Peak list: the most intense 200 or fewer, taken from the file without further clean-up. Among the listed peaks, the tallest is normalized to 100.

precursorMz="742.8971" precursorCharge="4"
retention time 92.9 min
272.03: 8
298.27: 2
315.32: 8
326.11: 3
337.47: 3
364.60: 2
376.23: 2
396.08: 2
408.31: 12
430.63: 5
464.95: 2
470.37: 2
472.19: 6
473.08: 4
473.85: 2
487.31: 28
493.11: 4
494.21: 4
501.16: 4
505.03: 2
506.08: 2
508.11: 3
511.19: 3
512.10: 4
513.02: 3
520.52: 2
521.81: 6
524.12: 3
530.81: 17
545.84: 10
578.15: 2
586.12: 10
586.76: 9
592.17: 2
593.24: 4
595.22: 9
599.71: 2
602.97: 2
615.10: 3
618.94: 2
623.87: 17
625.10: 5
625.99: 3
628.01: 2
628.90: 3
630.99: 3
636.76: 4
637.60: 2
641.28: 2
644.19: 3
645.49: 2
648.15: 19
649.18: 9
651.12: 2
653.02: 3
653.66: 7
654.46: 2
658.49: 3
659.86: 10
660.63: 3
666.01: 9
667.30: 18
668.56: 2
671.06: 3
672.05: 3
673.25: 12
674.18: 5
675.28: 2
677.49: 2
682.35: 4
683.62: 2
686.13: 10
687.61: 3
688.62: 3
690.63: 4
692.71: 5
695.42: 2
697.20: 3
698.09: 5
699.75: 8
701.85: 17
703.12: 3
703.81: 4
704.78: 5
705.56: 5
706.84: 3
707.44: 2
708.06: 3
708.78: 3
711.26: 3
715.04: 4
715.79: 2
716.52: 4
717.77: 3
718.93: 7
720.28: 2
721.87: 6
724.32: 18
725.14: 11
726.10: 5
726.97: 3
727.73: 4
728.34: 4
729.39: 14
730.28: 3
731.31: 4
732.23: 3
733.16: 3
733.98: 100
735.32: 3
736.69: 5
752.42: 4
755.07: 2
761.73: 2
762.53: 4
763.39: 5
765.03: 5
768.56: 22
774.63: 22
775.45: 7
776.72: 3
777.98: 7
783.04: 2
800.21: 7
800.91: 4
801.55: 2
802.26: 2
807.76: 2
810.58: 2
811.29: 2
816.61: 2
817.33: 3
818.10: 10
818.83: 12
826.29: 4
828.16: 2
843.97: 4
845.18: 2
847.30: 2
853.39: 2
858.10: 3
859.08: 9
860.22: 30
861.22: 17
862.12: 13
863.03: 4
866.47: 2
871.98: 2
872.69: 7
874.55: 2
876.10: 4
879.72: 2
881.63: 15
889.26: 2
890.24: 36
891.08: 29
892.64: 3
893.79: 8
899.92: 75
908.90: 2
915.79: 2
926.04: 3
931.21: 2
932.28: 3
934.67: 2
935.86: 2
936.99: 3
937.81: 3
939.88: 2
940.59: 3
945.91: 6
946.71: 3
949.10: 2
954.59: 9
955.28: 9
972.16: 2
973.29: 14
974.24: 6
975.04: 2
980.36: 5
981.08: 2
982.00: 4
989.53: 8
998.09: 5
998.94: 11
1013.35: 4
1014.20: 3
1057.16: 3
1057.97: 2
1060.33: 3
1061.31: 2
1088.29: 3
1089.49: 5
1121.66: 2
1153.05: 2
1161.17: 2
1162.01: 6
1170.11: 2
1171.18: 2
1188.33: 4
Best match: [+229.1629]-SLAFPDLSEGSSTEDLFQSVK[+229.1629]PR
Reliability: confident
Formula: C126[13C]8H212N30[15N]2O43
Theoretical neutral mass: 2967.5595 Da
Intensity explained: 24%
Bonds covered: 11 of 22
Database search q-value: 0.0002
Taxon: Mus musculus
Peak identities:
y2: 272.03
y5++: 408.31
b3: 501.16
y7++ or y12+++: 545.84
b4: 648.15
b4 iso1: 649.18
y16+++: 666.01
b11++: 667.30
b12-H2O++: 701.85
y10++: 724.32
y4: 728.34
y11++ or y19+++: 774.63
y12++: 818.83
b6: 860.22
b6 iso1: 861.22
y14++: 890.24
b7-H2O or y15++: 955.28
b7: 973.29
b7 iso1: 974.24
y16-H2O++: 989.53
y16++: 998.94
b8: 1060.33
b8 iso1: 1061.31

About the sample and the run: Source organism: Mus musculus. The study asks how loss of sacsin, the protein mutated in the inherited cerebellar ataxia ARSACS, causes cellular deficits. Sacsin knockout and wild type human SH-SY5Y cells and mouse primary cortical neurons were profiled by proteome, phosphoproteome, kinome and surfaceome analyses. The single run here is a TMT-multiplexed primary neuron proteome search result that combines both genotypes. Protein digestion was performed with trypsin. Fragmentation method: CID. Fragments were measured at unit resolution, so match them within 0.5 m/z.